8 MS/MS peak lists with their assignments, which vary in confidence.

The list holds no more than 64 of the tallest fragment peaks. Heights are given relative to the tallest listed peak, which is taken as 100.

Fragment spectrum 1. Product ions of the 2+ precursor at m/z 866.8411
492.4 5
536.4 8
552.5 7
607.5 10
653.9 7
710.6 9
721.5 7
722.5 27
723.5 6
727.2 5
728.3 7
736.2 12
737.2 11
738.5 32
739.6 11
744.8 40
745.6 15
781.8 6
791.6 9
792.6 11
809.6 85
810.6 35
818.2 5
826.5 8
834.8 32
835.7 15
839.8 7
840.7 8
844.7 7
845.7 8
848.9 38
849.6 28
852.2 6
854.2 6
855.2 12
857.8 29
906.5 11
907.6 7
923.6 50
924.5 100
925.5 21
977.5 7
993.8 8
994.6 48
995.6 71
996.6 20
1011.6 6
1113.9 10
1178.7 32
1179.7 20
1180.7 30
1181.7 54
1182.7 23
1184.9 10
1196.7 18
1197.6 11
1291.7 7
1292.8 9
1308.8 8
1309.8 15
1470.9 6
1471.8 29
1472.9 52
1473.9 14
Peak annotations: no ion series assigned
Proposed sequence: unidentified

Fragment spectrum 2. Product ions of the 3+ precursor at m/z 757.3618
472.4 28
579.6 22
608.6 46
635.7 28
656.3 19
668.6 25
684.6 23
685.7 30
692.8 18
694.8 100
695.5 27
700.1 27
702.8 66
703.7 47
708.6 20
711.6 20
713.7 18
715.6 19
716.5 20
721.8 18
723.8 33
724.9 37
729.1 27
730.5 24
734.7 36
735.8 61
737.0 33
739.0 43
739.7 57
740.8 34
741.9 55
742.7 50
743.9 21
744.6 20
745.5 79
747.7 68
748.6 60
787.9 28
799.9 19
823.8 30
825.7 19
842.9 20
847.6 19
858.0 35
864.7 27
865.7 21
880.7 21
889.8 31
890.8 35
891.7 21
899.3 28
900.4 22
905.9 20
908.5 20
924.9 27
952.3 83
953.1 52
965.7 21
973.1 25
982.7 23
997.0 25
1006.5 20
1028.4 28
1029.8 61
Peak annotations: no ion series assigned
Proposed sequence: not identified

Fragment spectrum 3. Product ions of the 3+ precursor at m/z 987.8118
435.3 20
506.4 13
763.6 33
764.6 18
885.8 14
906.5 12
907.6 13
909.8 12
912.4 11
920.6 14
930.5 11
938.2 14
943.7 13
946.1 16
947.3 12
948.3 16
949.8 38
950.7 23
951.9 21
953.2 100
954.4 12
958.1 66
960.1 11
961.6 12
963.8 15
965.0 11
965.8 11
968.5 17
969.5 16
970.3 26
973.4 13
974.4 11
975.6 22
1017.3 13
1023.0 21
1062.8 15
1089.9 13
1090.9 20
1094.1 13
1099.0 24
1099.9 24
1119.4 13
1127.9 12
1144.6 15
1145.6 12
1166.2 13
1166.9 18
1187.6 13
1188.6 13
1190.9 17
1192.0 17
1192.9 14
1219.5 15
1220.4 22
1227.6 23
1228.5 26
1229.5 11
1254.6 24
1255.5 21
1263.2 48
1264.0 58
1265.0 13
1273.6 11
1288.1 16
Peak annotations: no ion series assigned
Proposed sequence: unassigned

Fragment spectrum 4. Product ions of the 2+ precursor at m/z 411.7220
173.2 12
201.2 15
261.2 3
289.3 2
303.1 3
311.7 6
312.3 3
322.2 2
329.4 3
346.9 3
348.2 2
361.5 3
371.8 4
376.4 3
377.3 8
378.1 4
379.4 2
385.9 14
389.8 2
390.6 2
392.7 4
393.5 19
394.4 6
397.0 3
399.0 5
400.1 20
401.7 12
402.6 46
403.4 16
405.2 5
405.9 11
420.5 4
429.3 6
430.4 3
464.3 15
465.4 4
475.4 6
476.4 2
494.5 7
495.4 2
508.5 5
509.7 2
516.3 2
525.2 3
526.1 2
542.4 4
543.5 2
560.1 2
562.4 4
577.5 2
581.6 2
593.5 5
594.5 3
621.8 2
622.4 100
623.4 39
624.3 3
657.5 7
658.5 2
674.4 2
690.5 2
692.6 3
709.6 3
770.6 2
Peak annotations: {"622.4": "y5", "402.6": "prec-H2O++", "623.4": "y5 isotope", "201.2": "b2", "173.2": "a2", "429.3": "b4-H2O", "475.4": "y4", "562.4": "b5", "376.4": "y3", "261.2": "y2", "348.2": "b3", "476.4": "y4 isotope"}
Proposed sequence: TVFVDNK
Conf.: moderate, 65%
Also possible: something else [very weak, 35%]

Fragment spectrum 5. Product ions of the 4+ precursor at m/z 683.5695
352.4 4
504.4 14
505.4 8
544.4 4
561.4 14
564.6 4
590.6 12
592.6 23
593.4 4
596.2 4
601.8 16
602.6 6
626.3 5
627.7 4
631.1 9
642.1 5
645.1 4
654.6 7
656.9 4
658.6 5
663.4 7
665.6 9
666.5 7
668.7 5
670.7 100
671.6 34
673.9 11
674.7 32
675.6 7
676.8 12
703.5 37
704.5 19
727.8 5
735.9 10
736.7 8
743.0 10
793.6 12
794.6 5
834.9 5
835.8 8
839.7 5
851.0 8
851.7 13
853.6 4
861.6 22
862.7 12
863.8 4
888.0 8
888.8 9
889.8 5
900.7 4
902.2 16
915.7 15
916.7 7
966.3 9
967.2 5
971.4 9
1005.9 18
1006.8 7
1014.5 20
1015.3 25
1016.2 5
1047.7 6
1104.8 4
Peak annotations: no ion series assigned
Proposed sequence: none found

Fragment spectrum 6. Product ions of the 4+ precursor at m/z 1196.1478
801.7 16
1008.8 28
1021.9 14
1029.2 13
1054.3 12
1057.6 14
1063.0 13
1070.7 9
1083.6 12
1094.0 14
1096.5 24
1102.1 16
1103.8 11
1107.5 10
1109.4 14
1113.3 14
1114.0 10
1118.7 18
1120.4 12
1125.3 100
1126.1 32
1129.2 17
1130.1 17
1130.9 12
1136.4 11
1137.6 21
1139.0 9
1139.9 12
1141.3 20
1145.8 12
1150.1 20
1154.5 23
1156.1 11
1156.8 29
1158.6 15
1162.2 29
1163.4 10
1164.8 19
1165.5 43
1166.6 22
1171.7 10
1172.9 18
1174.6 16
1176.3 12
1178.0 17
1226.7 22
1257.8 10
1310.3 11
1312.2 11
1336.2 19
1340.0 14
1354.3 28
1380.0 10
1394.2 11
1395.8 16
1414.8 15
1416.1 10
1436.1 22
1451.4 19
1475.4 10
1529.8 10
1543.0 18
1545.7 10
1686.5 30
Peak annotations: no ion series assigned
Proposed sequence: none found

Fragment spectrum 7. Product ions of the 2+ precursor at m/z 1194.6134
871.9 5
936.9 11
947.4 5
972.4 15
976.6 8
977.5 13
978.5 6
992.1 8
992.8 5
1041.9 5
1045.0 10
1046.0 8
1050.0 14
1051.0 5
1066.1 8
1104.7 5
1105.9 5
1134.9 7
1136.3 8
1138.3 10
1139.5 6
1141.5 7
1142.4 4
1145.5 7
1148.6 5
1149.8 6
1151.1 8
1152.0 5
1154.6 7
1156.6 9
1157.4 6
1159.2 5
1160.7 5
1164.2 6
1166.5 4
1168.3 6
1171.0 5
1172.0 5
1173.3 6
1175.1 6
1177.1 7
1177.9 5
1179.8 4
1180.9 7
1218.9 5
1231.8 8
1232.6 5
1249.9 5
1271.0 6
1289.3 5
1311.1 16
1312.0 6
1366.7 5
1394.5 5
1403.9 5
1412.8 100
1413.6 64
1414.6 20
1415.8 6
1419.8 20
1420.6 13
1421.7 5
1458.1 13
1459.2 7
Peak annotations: no ion series assigned
Proposed sequence: not identified

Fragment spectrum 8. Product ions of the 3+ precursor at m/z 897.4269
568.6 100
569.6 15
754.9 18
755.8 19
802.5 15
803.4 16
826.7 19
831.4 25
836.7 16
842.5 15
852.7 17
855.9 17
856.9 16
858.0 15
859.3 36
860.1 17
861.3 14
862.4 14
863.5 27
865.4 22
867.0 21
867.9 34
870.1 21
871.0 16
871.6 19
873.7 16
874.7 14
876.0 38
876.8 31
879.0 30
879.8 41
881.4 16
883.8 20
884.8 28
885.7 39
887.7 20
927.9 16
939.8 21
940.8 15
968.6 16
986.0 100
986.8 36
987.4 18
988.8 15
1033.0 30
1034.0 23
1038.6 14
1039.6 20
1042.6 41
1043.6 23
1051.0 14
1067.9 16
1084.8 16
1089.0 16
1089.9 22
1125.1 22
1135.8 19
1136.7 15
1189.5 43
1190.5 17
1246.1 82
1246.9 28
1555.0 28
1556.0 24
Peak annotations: no ion series assigned
Proposed sequence: unknown

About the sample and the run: Sample species: Selaginella moellendorffii. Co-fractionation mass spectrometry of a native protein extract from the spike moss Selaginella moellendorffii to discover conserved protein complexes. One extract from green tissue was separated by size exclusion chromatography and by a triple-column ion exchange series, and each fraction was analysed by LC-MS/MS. The proteins were cleaved with trypsin. Instrument | Orbitrap Fusion Lumos. Fragment m/z values are accurate only to about 0.5.